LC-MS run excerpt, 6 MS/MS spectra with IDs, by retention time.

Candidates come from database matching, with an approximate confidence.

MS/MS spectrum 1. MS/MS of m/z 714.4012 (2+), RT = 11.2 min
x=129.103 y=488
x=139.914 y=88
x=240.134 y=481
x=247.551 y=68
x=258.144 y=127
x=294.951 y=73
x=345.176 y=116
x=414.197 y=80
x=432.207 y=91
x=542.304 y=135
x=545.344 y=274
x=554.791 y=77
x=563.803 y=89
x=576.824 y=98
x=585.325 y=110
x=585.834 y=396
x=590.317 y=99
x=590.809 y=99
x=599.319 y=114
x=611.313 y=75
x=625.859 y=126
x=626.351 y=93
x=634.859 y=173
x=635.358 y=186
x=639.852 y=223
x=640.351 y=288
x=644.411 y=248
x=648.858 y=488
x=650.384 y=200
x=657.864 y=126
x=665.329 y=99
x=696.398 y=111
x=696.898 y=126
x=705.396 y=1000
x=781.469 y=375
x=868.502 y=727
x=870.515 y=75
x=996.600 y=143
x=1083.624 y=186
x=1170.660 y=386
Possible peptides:
- EKSSKSHVSRAVL	99%
Peak assignments:
b2-H2O: 240.13
b2: 258.14
b3: 345.18
b4-H2O: 414.20
b4: 432.21
b5-H2O: 542.30
y5: 545.34
b10-H2O++: 554.79
b10++: 563.80
y11-H2O++: 576.82
y11++: 585.83
b11-H2O++: 590.32
b11-NH3++: 590.81
b11++: 599.32
b12-H2O++: 639.85
b12-NH3++: 640.35
y6: 644.41
b12++: 648.86
precursor-H2O++: 705.40
y7: 781.47
y8: 868.50
y9: 996.60
y10: 1083.62
y11: 1170.66

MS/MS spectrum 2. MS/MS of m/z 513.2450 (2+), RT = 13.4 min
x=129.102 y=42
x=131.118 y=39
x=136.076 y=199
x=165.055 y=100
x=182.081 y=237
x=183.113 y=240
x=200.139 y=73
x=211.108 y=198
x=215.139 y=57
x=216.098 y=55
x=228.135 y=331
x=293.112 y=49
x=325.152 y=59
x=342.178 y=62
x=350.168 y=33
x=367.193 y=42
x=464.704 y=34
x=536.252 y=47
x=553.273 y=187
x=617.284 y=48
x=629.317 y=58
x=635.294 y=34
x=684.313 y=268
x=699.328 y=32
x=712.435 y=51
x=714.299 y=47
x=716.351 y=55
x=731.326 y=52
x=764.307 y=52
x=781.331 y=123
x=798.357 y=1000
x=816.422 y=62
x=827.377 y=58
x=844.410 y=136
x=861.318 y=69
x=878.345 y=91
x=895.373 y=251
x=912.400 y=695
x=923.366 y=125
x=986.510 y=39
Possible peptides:
- LNNMRSQY	99%
Peak assignments:
immonium Y: 136.08
y1: 182.08
a2: 200.14
b2-NH3: 211.11
int(SQ): 216.10
b2: 228.14
y2-NH3: 293.11
b3-NH3: 325.15
b3: 342.18
b6-NH3++: 350.17
y4-NH3: 536.25
y4: 553.27
b5: 629.32
y5: 684.31
b6-NH3: 699.33
b6: 716.35
y6-NH3: 781.33
y6: 798.36
b7-NH3: 827.38
b7: 844.41
y7-NH3: 895.37
y7: 912.40

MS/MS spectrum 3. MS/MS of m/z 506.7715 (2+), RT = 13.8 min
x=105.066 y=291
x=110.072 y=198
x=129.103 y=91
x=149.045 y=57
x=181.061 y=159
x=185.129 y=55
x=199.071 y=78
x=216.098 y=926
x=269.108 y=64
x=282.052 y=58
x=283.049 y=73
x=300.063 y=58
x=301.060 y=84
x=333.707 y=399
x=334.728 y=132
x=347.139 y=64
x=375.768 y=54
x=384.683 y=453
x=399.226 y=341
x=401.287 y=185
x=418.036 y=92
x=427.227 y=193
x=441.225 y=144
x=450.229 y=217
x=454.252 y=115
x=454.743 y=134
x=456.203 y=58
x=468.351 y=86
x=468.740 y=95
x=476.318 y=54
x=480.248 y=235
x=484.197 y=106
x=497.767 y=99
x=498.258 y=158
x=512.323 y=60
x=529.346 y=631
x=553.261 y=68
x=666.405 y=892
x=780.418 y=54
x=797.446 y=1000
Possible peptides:
- SQMHQRLL	95%
Peak assignments:
immonium H: 110.07
b2-NH3: 199.07
b2: 216.10
int(MH): 269.11
y5++: 333.71
b3: 347.14
b6++: 384.68
y6++: 399.23
y3: 401.29
b7++: 441.23
y7-NH3++: 454.74
a4: 456.20
b4: 484.20
precursor-H2O++: 497.77
precursor-NH3++: 498.26
y4-NH3: 512.32
y4: 529.35
y5: 666.41
y6-NH3: 780.42
y6: 797.45

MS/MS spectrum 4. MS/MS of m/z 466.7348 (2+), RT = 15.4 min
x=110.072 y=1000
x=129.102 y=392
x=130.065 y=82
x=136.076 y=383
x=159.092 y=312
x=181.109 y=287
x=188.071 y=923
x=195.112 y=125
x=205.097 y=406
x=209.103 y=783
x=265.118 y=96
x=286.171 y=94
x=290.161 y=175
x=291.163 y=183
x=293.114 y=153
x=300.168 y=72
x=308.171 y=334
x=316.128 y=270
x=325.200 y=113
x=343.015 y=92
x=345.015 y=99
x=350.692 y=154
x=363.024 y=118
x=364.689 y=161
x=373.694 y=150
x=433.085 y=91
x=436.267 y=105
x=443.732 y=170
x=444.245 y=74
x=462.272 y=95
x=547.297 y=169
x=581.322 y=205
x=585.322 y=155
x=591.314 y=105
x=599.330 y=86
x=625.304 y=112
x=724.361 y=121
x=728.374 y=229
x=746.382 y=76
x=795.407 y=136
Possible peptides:
- HAVKYEW	95%
Peak assignments:
immonium H: 110.07
immonium Y: 136.08
immonium W: 159.09
a2: 181.11
y1: 205.10
b2: 209.10
int(YE-CO): 265.12
b3-H2O: 290.16
b5-H2O++: 291.16
int(YE): 293.11
b5++: 300.17
b3: 308.17
y2-H2O: 316.13
b6++: 364.69
b4: 436.27
int(AVKY): 462.27
b5-H2O: 581.32
b5: 599.33
y4: 625.30
y5: 724.36
b6: 728.37
y6: 795.41

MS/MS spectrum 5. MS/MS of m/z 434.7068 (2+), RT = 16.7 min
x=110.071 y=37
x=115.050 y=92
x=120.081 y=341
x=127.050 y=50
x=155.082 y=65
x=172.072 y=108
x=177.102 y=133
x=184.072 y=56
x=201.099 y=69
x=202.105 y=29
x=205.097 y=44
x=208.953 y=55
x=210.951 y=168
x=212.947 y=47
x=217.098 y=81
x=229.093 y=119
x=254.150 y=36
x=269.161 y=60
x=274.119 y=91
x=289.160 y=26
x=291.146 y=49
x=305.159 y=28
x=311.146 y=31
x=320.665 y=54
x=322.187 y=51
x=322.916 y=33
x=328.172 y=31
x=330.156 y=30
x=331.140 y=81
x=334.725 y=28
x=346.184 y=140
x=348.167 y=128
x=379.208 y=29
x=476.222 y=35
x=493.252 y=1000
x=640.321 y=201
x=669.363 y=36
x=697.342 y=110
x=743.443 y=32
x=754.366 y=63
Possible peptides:
- GGGGFGGGRF	99%
Peak assignments:
b2: 115.05
immonium F: 120.08
b3: 172.07
int(GF-CO): 177.10
a4: 201.10
int(GF): 205.10
b4: 229.09
y2-NH3: 305.16
y6++: 320.67
y2: 322.19
int(GGGR): 328.17
y3: 379.21
y5-NH3: 476.22
y5: 493.25
y6: 640.32
y7: 697.34
y8: 754.37

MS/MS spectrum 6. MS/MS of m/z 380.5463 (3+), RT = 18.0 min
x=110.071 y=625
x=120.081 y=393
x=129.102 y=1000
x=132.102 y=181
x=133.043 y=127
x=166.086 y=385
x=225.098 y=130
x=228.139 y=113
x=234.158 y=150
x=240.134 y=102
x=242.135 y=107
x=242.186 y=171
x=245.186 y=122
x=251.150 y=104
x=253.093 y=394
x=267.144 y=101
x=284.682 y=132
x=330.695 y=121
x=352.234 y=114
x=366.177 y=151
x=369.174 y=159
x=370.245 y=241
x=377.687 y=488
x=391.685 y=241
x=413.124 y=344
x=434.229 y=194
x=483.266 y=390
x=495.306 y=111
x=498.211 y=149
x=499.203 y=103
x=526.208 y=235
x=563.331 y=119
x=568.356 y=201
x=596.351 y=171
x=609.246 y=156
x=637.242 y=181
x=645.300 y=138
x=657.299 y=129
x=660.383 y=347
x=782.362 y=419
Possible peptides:
- LKQLC(cam)DHIL	95%
Peak assignments:
immonium H: 110.07
y1: 132.10
immonium C(cam): 133.04
y4-H2O++: 240.13
b2: 242.19
y2: 245.19
b3-H2O: 352.23
b3: 370.25
y5: 657.30

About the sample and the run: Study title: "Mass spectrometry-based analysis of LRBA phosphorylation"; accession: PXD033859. The biological source of the sample is Mus musculus. Myc-tagged LRBA was overexpressed with the vasopressin V2 receptor in HEK293T cells and treated with the V2R agonist dDAVP or vehicle. LRBA was pulled down, gel-separated and digested with different proteases to map phosphorylation sites. Recorded for this sample: strain: HEK293T; extract: chymotrypsin digest. The digestion used chymotrypsin. Analysis was carried out on Orbitrap Fusion Lumos.